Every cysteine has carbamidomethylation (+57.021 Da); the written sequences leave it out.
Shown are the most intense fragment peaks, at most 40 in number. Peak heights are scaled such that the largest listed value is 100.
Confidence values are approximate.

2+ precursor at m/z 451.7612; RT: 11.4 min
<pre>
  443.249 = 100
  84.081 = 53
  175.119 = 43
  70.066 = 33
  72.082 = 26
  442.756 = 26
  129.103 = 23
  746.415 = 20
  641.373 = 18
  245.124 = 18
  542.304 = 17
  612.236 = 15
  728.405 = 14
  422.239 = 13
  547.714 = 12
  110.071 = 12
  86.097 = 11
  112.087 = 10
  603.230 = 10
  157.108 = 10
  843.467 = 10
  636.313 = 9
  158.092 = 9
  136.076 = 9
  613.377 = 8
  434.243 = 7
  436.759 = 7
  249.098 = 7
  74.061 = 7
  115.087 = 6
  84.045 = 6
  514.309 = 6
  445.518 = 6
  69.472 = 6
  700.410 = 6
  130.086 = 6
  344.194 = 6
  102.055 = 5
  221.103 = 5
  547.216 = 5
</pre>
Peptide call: RGGSAIVSR (prob. 98%)
Mods: none | Chemical formula: C36H67N15O12 | Calculated mass: 901.5094 Da | Mass error: -1.7 ppm | Explained intensity: 56% | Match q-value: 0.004 | Observed mass: 901.508 Da | Stretches of unproven order: G2-I6
Annotation: 72.082: immonium V, 86.097: immonium L/I, 112.087: immonium R-NH3, 157.108: y1-H2O, 158.092: y1-NH3, 175.119: y1, 245.124: y2-NH3, 344.194: y3-NH3, 442.756: prec-H2O²⁺, 443.249: prec-NH3²⁺, 514.309: a6, 542.304: b6, 613.377: a7, 641.373: b7, 700.410: a8, 728.405: b8, 746.415: y8

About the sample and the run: Organism(s): Methylocystis hydrogenophila. Experimental condition: strain: SC2; material: cells. The protein sample was treated with trypsin for digestion. Mass spectrometer: Q Exactive.